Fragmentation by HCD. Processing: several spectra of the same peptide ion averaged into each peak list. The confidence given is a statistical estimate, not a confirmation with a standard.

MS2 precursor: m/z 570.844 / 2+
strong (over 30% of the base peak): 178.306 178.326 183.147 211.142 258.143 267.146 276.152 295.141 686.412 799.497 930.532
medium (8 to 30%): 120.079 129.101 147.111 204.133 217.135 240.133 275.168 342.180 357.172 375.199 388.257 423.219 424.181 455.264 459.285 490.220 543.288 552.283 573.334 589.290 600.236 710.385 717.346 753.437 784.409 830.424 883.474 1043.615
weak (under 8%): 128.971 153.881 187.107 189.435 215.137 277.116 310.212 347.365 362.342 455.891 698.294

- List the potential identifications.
  PLMILNALAGK
Confidence: 99%

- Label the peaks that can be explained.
  129.101 y1-H2O; 147.111 y1; 183.147 a2; 187.107 y2-NH3; 204.133 y2; 211.142 b2; 258.143 y3-NH3; 275.168 y3; 342.180 b3; 388.257 y4; 455.264 b4; 459.285 y5; 573.334 y6; 686.412 y7; 753.437 b7; 799.497 y8; 930.532 y9; 1043.615 y10

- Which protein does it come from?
  dTDP-glucose 4,6-dehydratase 2 (rffG, P27830), residues 202 to 212.